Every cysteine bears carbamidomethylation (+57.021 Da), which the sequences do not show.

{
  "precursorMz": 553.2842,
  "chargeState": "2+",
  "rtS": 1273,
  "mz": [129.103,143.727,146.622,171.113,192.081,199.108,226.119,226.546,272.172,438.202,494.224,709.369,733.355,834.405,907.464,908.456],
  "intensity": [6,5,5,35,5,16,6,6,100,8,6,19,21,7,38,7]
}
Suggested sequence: TPPTPQPDPR (confidence 0.65)
Observed mass: 1104.554 Da
Interpreted peaks:
ion	m/z
a2	171.113
b2	199.108
int. PQ	226.119
y2	272.172
int. PQPD	438.202
y6	709.369
b8	834.405
y8	907.464

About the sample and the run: Species in the dataset: Lathyrus oleraceus and Aspergillus oryzae RIB40. Sample details: material: aqueous extract of colonized pea; time: 7 days; medium: whole yellow pea (solid-state fermentation). The protease used was trypsin. Source instrument: Orbitrap Exploris 480.